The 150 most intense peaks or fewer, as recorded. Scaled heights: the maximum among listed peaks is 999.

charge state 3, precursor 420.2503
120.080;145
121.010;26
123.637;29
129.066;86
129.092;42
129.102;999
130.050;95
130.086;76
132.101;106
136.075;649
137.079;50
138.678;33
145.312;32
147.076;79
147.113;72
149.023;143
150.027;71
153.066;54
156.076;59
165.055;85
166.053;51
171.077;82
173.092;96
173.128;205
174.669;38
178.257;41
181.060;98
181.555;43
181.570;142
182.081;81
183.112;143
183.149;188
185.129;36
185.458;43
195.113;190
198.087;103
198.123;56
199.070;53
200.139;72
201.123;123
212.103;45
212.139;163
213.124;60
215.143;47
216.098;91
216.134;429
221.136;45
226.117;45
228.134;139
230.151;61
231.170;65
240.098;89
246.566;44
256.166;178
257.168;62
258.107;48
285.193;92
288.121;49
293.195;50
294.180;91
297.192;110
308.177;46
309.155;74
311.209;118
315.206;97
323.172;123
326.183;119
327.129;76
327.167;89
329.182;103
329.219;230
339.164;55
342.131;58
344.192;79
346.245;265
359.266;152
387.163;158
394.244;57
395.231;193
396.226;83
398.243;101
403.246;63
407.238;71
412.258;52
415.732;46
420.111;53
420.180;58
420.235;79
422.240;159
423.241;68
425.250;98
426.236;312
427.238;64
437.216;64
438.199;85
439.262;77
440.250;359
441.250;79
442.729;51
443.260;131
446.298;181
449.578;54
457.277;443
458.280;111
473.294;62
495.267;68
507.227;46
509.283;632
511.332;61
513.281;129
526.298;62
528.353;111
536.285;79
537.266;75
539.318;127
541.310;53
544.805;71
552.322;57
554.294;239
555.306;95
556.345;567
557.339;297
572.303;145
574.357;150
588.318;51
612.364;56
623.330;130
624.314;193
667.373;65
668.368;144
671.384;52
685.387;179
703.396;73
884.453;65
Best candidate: KTVQVEQSKVL - confident
Modified residues: none
Elemental formula: C55H99N15O18
Protein's organism: Homo sapiens
Order not fixed by the main ion series: K1-T2
Ions assigned: y1+ 132.10 | y2+ 231.17 | y3+ 359.27 | y4+ 446.30 | y5+ 574.36 | y6+ 703.40 | b2+ 230.15 | b3+ 329.22 | b4+ 457.28 | b5+ 556.35 | b6+ 685.39 | b2-H2O+ 212.14 | b2-NH3+ 213.12 | b3-H2O+ 311.21 | b4-H2O+ 439.26 | b4-NH3+ 440.25 | b5-NH3+ 539.32 | b6-H2O+ 667.37 | b6-NH3+ 668.37 | a5+ 528.35 | SKV-H2O internal 297.19 | SKV internal 315.21 | QSK-H2O internal 326.18 | TVQ internal 329.18 | QSK internal 344.19 | QSKV internal 443.26 | b4-NH3+ isotope 441.25 | b4+ isotope 458.28

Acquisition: The sample was taken from Homo sapiens. The study determines cryo-EM structures of assembled TDP-43 filaments from prefrontal cortex of individuals with type A FTLD-TDP. Mass spectrometry of the sarkosyl-insoluble, pronase-treated filament fraction was used to identify post-translational modifications of assembled TDP-43. The two runs are STAGE-tip fractions of chymotryptic digests; there is no control group. Proteins were cut into peptides with chymotrypsin. Instrument = Orbitrap Eclipse; fragmentation = HCD.